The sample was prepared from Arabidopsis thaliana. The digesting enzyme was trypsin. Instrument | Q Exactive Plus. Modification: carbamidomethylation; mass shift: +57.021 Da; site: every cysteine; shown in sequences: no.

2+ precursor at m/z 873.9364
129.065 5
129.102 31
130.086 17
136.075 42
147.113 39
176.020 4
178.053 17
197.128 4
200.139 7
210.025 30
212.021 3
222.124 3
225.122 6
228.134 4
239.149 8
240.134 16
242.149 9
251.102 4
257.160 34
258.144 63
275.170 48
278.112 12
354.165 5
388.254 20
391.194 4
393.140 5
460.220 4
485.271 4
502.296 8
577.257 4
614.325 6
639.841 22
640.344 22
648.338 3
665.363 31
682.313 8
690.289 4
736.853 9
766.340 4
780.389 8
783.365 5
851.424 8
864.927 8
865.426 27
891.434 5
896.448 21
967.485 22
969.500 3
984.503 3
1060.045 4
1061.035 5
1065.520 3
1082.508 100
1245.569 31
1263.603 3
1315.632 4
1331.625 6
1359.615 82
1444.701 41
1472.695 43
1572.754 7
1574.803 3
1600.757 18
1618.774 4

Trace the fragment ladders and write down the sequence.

The neutral mass calculated from the precursor m/z 873.9364 and charge 2+ is 1745.858 Da.

y series, C-terminal residue first, counted from water plus a proton (19.018):
y1 147.113: +128.095 = K
y2 275.170: +128.057 = Q
y3 388.254: +113.084 = L/I
y4 502.296: +114.042 = N
y5 665.363: +163.067 = Y
y6 780.389: +115.026 = D
y7 851.424: +71.035 = A
Difference between MH+ and the last y ion: 895.44 = unidentified residues

Reading from the N-terminal end, the b series starts at a proton (1.007):
b? 225.122: +224.115 = unidentified residues
b? 354.165: +129.043 = E
b? 682.313: +328.148 = unidentified residues
b? 783.365: +101.052 = T
b? 896.448: +113.083 = L/I
b? 967.485: +71.037 = A
b? 1082.508: +115.023 = D
b? 1245.569: +163.061 = Y
b? 1359.615: +114.046 = N
b? 1472.695: +113.080 = L/I
b? 1600.757: +128.062 = Q
From the last b ion up to MH+ less water: 128.10 = K

Reading, N- to C-terminus: [gap 224.115]E[gap 328.148]TLADYNLQK (unresolved stretches are given as masses). Leu and Ile weigh the same, so both are written L.

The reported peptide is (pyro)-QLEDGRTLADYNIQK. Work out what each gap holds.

224.115 = (pyro)-QL (calculated 224.116)
328.148 = DGR (calculated 328.150)
The whole peptide comes to 1745.858 Da, against 1745.858 measured.

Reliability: 0.99
Assigned peaks:
ion	m/z
b(10)	1082.51
b(12)	1359.62
y(2)-NH3	258.14
y(2)	275.17
b(13)	1472.70
imm. Y	136.08
a(13)	1444.70
y(1)	147.11
y(2)-H2O	257.16
y(5)	665.36
y(1)-H2O	129.10
b(11)	1245.57
parent-NH3^2	865.43
y(11)^2 iso1	640.34
b(9)	967.49
y(11)^2	639.84
b(8)	896.45
y(3)	388.25
b(14)	1600.76
y(1)-NH3	130.09
internal YN	278.11
internal IQ	242.15
b(13)^2	736.85
y(4)	502.30
parent-H2O^2	864.93
y(6)	780.39
b(6)	682.31
y(7)	851.42
a(14)	1572.75
internal NI-CO	200.14
b(2)	225.12
a(12)	1331.63
internal DYN	393.14
b(7)	783.37
b(3)	354.17
a(2)	197.13
internal YNI	391.19
y(4)-NH3	485.27
internal NI	228.13
b(7)-NH3	766.34
y(5)-NH3	648.34